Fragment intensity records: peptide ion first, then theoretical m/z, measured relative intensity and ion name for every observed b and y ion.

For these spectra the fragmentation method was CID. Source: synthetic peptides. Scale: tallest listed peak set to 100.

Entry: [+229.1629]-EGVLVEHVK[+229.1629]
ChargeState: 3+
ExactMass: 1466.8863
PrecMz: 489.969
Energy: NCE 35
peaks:
306.705  63% [y3(2+)] | 359.213  3% [b1] | 371.226  12% [y4(2+)] | 376.276  100% [y1] | 416.234  1% [b2]
420.761  8% [y5(2+)] | 475.344  80% [y2] | 477.303  5% [y6(2+)] | 497.282  74% [b7(2+)] | 515.303  12% [b3]
546.816  42% [b8(2+)] | 555.348  1% [y8(2+)] | 612.403  28% [y3] | 628.387  38% [b4] | 727.455  32% [b5]
741.446  9% [y4] | 856.498  52% [b6]

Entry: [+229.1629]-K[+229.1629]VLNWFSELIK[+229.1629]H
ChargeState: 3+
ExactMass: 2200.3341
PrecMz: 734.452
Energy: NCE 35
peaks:
343.752  3% [b2(2+)] | 370.255  3% [y4(2+)] | 400.294  10% [b3(2+)] | 434.776  3% [y5(2+)] | 457.315  27% [b4(2+)]
478.292  3% [y6(2+)] | 513.335  50% [y2] | 550.355  53% [b5(2+)] | 551.827  10% [y7(2+)] | 587.428  10% [b1]
623.889  70% [b6(2+)] | 626.419  33% [y3] | 644.866  7% [y8(2+)] | 667.405  43% [b7(2+)] | 686.497  10% [b2]
701.888  7% [y9(2+)] | 739.503  7% [y4] | 788.469  100% [b9(2+)] | 799.581  7% [b3] | 845.011  37% [b10(2+)]
868.545  10% [y5] | 913.624  10% [b4] | 955.577  30% [y6] | 1023.640  90% [b11(2+)] | 1099.703  7% [b5]
1102.646  13% [y7] | 1246.771  3% [b6] | 1288.725  3% [y8]

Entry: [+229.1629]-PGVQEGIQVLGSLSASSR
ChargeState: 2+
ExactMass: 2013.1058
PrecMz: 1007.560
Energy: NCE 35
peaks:
349.183  4% [y3] | 384.244  15% [b2] | 420.220  4% [y4] | 483.313  27% [b3] | 488.775  8% [y10(2+)]
507.252  12% [y5] | 611.371  31% [b4] | 620.336  12% [y6] | 707.368  12% [y7] | 740.414  46% [b5]
764.390  38% [y8] | 766.407  4% [y15(2+)] | 797.435  38% [b6] | 815.942  4% [y16(2+)] | 844.452  8% [y17(2+)]
877.474  46% [y9] | 910.520  42% [b7] | 976.542  100% [y10] | 1038.578  50% [b8] | 1104.601  35% [y11]
1137.646  46% [b9] | 1217.685  15% [y12] | 1250.731  35% [b10] | 1274.706  69% [y13] | 1307.752  12% [b11]
1394.784  8% [b12] | 1403.749  35% [y14] | 1507.868  8% [b13] | 1531.807  27% [y15] | 1594.900  4% [b14]
1630.876  8% [y16] | 1687.897  8% [y17] | 1840.001  12% [b17]

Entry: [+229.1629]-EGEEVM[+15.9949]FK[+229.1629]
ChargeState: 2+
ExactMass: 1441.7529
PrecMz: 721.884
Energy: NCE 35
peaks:
359.213  60% [b1] | 376.276  47% [y1] | 416.234  15% [b2] | 449.749  2% [y5(2+)] | 523.344  48% [y2]
542.781  1% [y7(2+)] | 545.277  87% [b3] | 670.380  32% [y3] | 674.319  100% [b4] | 769.448  42% [y4]
773.388  77% [b5] | 898.491  44% [y5] | 920.423  23% [b6] | 1027.533  9% [y6] | 1067.492  27% [b7]
1084.555  49% [y7]

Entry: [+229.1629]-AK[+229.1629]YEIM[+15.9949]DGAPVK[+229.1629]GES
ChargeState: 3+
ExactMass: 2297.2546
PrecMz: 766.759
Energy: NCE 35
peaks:
423.250  20% [y6(2+)] | 475.789  33% [b4(2+)] | 532.331  27% [b5(2+)] | 605.849  13% [b6(2+)] | 649.372  20% [y4]
663.362  100% [b7(2+)] | 691.873  33% [b8(2+)] | 727.392  93% [b9(2+)] | 739.374  60% [y12(2+)] | 748.440  13% [y5]
825.452  7% [b11(2+)] | 845.493  87% [y6] | 916.530  7% [y7] | 973.552  67% [y8] | 1063.655  13% [b5]
1088.578  13% [y9]

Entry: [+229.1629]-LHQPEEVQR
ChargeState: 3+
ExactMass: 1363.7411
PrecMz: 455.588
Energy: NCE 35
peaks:
175.119  3% [y1] | 240.660  6% [b2(2+)] | 303.178  6% [y2] | 304.690  58% [b3(2+)] | 343.254  9% [b1]
353.216  1% [b4(2+)] | 379.196  100% [y6(2+)] | 402.246  8% [y3] | 417.737  14% [b5(2+)] | 443.225  3% [y7(2+)]
480.313  60% [b2] | 482.258  7% [b6(2+)] | 531.289  16% [y4] | 595.822  2% [b8(2+)] | 608.372  41% [b3]
660.331  6% [y5] | 757.384  56% [y6]

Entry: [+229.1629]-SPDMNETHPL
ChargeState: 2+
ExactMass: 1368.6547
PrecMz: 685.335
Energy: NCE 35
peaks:
229.155  28% [y2] | 317.202  8% [b1] | 366.214  5% [y3] | 467.261  13% [y4] | 527.237  3% [y9(2+)]
529.282  39% [b3] | 571.261  99% [b8(2+)] | 596.304  3% [y5] | 619.787  15% [b9(2+)] | 660.322  10% [b4]
710.347  1% [y6] | 774.365  12% [b5] | 841.387  21% [y7] | 903.408  54% [b6] | 1004.456  100% [b7]
1053.467  10% [y9] | 1141.515  68% [b8]

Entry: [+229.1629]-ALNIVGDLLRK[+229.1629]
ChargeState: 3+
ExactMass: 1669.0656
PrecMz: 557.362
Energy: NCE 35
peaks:
188.642  2% [y1(2+)] | 301.207  6% [b1] | 323.234  1% [y3(2+)] | 376.276  22% [y1] | 379.776  100% [y4(2+)]
414.291  6% [b2] | 437.290  3% [y5(2+)] | 465.800  4% [y6(2+)] | 515.335  21% [y7(2+)] | 528.334  22% [b3]
532.377  3% [y2] | 571.877  7% [y8(2+)] | 628.898  17% [y9(2+)] | 641.418  17% [b4] | 647.906  13% [b10(2+)]
685.440  18% [y10(2+)] | 740.487  9% [b5] | 758.545  59% [y4] | 797.508  3% [b6] | 912.535  49% [b7]
930.593  3% [y6] | 1025.619  4% [b8] | 1029.662  3% [y7]

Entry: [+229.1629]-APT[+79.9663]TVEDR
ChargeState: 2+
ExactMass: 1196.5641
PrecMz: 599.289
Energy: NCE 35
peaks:
175.119  23% [y1] | 290.146  77% [y2] | 301.207  44% [b1] | 398.260  2% [b2] | 400.663  5% [y6(2+)]
419.188  26% [y3] | 518.257  16% [y4] | 579.274  23% [b3] | 619.305  100% [y5] | 680.322  3% [b4]
779.390  13% [b5] | 800.319  23% [y6] | 897.371  27% [y7] | 908.433  52% [b6] | 1023.460  37% [b7]

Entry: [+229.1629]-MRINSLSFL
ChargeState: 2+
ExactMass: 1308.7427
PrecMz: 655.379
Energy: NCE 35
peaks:
279.170  13% [y2] | 361.211  3% [b1] | 366.202  3% [y3] | 372.723  6% [b4(2+)] | 416.239  15% [b5(2+)]
472.781  23% [b6(2+)] | 475.277  7% [y8(2+)] | 479.286  2% [y4] | 516.297  96% [b7(2+)] | 517.312  16% [b2]
566.318  11% [y5] | 589.831  100% [b8(2+)] | 630.396  5% [b3] | 744.439  7% [b4] | 831.471  5% [b5]
944.555  19% [b6] | 949.547  2% [y8] | 1031.587  32% [b7] | 1178.655  3% [b8]

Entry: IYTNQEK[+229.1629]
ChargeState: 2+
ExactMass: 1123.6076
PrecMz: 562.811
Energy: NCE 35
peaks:
277.155  31% [b2] | 374.214  10% [y4(2+)] | 376.276  80% [y1] | 378.202  24% [b3] | 424.737  91% [y5(2+)]
492.245  18% [b4] | 505.318  100% [y2] | 506.269  54% [y6(2+)] | 620.304  27% [b5] | 633.377  40% [y3]
747.420  30% [y4] | 749.346  23% [b6] | 848.468  78% [y5] | 1011.531  3% [y6]

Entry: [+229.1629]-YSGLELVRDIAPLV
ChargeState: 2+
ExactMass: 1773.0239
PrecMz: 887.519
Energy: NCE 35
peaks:
328.223  5% [y3] | 392.240  2% [y7(2+)] | 393.234  4% [b1] | 399.260  7% [y4] | 441.774  1% [y8(2+)]
480.266  5% [b2] | 512.344  2% [y5] | 537.287  6% [b3] | 562.837  2% [y10(2+)] | 574.337  17% [b8(2+)]
619.379  1% [y11(2+)] | 627.371  6% [y6] | 631.851  93% [b9(2+)] | 650.371  18% [b4] | 688.393  47% [b10(2+)]
691.406  6% [y13(2+)] | 723.911  61% [b11(2+)] | 772.438  81% [b12(2+)] | 779.414  47% [b5] | 783.472  12% [y7]
828.980  100% [b13(2+)] | 892.498  4% [b6] | 991.566  4% [b7] | 995.625  21% [y9] | 1124.667  11% [y10]
1147.667  3% [b8] | 1237.751  2% [y11] | 1262.694  14% [b9] | 1294.773  12% [y12] | 1375.778  9% [b10]
1381.805  13% [y13] | 1446.815  53% [b11] | 1543.868  2% [b12]